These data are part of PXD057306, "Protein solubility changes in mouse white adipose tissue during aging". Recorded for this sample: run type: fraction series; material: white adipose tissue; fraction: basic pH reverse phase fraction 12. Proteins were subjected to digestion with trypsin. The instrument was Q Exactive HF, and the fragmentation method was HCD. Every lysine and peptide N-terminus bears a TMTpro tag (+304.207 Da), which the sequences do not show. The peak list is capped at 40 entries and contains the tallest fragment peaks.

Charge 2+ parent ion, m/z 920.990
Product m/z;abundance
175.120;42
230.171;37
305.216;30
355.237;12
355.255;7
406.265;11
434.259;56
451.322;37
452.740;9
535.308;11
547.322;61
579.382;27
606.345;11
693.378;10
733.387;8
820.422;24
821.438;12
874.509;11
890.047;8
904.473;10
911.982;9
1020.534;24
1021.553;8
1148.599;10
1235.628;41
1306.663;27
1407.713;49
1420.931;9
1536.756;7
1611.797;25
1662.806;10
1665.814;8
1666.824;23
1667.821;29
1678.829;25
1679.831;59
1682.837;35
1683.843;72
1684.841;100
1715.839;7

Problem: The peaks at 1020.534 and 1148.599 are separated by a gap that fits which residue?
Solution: The gap equals 128.065 and corresponds to glutamine (Q), which has a residue mass of 128.059.

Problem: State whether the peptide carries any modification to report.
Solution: None to report.

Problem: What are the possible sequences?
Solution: ETASQTVSGEVSSVR (0.99)

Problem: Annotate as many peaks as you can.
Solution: 175.120: y1; 305.216: intact tag; 406.265: a1; 434.259: b1; 535.308: b2; 547.322: y5; 606.345: b3; 693.378: b4; 733.387: y7; 820.422: y8; 821.438: b5; 904.473: b6-H2O; 911.982: p-H2O^2+; 1020.534: y10; 1021.553: b7; 1148.599: y11; 1235.628: y12; 1306.663: y13; 1407.713: y14

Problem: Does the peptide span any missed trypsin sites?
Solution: It has none.

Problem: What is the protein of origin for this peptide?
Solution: Serine/threonine-protein phosphatase 4 regulatory subunit 2 (Ppp4r2, Q0VGB7), residues 258 to 272.

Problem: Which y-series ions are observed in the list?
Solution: y1, y5, y7, y8, y10, y11, y12, y13 and y14.